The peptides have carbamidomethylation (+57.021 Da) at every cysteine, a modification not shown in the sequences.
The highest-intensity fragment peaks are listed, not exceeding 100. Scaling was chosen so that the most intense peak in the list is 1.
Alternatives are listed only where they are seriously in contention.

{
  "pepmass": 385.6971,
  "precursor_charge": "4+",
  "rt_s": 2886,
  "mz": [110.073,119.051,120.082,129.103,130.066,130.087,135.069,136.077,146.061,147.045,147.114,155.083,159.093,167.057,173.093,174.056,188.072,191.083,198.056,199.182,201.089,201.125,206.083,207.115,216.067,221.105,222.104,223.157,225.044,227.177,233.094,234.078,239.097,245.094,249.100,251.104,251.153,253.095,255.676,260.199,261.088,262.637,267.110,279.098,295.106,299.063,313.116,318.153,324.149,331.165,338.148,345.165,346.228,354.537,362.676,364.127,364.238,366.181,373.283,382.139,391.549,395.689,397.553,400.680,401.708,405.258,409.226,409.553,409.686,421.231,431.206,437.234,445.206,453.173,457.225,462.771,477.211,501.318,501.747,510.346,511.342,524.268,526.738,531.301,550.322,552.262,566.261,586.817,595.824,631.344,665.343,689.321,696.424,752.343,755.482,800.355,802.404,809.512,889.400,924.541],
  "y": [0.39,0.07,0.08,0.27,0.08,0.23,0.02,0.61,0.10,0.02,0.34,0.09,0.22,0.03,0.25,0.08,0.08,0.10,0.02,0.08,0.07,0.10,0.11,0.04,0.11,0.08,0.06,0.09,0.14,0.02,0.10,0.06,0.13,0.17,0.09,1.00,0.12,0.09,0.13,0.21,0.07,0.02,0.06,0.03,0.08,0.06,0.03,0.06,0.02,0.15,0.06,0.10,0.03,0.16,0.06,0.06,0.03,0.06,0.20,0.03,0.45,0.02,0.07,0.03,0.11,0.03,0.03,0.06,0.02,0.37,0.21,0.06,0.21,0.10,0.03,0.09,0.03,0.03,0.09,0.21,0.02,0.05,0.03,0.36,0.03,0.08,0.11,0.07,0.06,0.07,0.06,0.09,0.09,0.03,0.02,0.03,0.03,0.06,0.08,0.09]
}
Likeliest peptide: DYAEHDLWHIIK, probability 0.99
Modified residues: none
Molecular formula: C72H102N18O20
Calculated mass: 1538.7518 Da
Precursor error: +4.9 ppm
Cleavages seen: 10 of 11
Observed mass: 1538.759 Da
Residues the ladder does not order: D1-Y2
Peak assignments: 110.073 -> Imm-H | 129.103 -> y_1-H2O | 130.087 -> y_1-NH3 | 136.077 -> Imm-Y | 147.114 -> y_1 | 159.093 -> Imm-W | 173.093 -> int(AE-CO) | 199.182 -> int(II-CO) | 201.089 -> int(AE) | 223.157 -> int(HI-CO) | 227.177 -> int(II) | 249.100 -> int(EH-H2O) | 251.104 -> a_2 | 251.153 -> int(HI) | 253.095 -> int(HD) | 255.676 -> y_4 2+ | 260.199 -> y_2 | 261.088 -> b_2-H2O | 267.110 -> int(EH) | 279.098 -> b_2 | 324.149 -> int(WH) | 338.148 -> int(AEH) | 354.537 -> y_8 3+ | 364.127 -> int(EHD-H2O) | 364.238 -> int(HII) | 366.181 -> int(HDL) | 373.283 -> y_3 | 382.139 -> int(EHD) | 397.553 -> y_9 3+ | 405.258 -> y_6 2+ | 421.231 -> y_10 3+ | 437.234 -> int(LWH) | 453.173 -> int(AEHD) | 462.771 -> y_7 2+ | 510.346 -> y_4 | 531.301 -> y_8 2+ | 550.322 -> int(LWHI) | 552.262 -> int(HDLW) | 586.817 -> y_9-H2O 2+ | 595.824 -> y_9 2+ | 631.344 -> y_10 2+ | 696.424 -> y_5 | 809.512 -> y_6 | 924.541 -> y_7

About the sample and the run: Sample from Homo sapiens. Fragment ions were generated by HCD.